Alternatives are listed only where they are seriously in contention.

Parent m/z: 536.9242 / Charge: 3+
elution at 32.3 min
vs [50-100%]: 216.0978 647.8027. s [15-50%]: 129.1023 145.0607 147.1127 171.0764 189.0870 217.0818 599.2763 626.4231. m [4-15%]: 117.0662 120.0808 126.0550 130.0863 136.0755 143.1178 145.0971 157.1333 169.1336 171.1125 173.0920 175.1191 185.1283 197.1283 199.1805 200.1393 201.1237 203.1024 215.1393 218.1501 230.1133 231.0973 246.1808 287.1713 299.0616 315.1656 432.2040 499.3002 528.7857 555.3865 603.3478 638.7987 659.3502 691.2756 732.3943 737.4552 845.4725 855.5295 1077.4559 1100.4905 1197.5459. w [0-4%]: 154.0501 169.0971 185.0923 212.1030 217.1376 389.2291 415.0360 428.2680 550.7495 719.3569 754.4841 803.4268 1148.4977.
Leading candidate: SGAVPPSYMDKEEAK
Chance of being right: 0.99
Could also be: none
Elemental formula: C69H109N17O25S; Precursor error: +0.4 ppm; Share of listed intensity explained: 59%; Bonds covered: 8 of 14; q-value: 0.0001; Measured neutral mass: 1607.751 Da; Stretches of unproven order: S1-G2, S7-M9, D10-E13
Fragment assignments: 647.8027 = y11^2, 216.0978 = b3, 145.0607 = b2, 599.2763 = y10^2, 129.1023 = y1-18, 147.1127 = y1, 218.1501 = y2, 287.1713 = a4, 136.0755 = imm Y, 1197.5459 = y10, 143.1178 = int. AV-28, 130.0863 = y1-17, 638.7987 = y11-18^2, 315.1656 = b4, 1100.4905 = y9, 200.1393 = y2-18, 201.1237 = y2-17, 691.2756 = int. PPSYMD, 117.0662 = a2, 197.1283 = int. VP, 169.1336 = int. VP-28, 171.1125 = int. AV, 550.7495 = y9^2, 185.0923 = int. PS, 719.3569 = y6

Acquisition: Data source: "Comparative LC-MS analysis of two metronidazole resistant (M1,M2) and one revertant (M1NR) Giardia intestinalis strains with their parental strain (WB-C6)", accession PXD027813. Organism of origin: Giardia lamblia ATCC 50803. The sample was digested using trypsin. Peptides were fragmented with HCD and the spectra were recorded on Q Exactive Plus.